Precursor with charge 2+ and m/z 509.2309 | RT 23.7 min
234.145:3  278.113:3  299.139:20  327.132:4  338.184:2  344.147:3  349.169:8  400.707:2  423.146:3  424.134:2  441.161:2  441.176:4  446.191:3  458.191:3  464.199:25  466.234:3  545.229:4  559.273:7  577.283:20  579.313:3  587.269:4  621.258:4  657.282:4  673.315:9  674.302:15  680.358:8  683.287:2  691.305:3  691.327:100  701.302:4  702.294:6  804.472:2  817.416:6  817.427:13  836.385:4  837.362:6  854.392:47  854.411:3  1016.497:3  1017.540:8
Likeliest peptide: YYNLDDSK
P(correct): 99%
Chemical formula: C45H64N10O17
Monoisotopic mass: 1016.4451 Da
Precursor mass error: +2.1 ppm
Backbone bonds with an ion: 6 of 7
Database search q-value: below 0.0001
Measured neutral mass: 1016.447 Da
Fragment matches:
234.145:3(y_2+)  278.113:3(int YN)  299.139:20(a_2+)  327.132:4(b_2+)  338.184:2(?)  344.147:3(int LDD)  349.169:8(y_3+)  400.707:2(?)  423.146:3(?)  424.134:2(?)  441.161:2(?)  441.176:4(b_3+)  446.191:3(y_4-H2O+)  458.191:3(int NLDD)  464.199:25(y_4+)  466.234:3(?)  545.229:4(?)  559.273:7(y_5-H2O+)  577.283:20(y_5+)  579.313:3(?)  587.269:4(?)  621.258:4(?)  657.282:4(?)  673.315:9(y_6-H2O+)  674.302:15(y_6-NH3+)  680.358:8(?)  683.287:2(?)  691.305:3(?)  691.327:100(y_6+)  701.302:4(?)  702.294:6(?)  804.472:2(?)  817.416:6(?)  817.427:13(?)  836.385:4(y_7-H2O+)  837.362:6(y_7-NH3+)  854.392:47(y_7+)  854.411:3(?)  1016.497:3(?)  1017.540:8(?)
Apparently also in the isolation window: SLHTLFGDK (2+, m/z 509.27): b_3+ 338.184, y_5+ 579.313, y_6+ 680.358, y_7+ 817.416

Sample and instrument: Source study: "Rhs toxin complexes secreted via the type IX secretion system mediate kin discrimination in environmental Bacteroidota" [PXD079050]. The sample was obtained from Chryseobacterium nematophagum. Experimental condition: material: culture supernatant (secreted proteins); time: overnight culture; extract: TCA precipitation. Proteins were cut into peptides with trypsin. The mass spectrometer was timsTOF HT.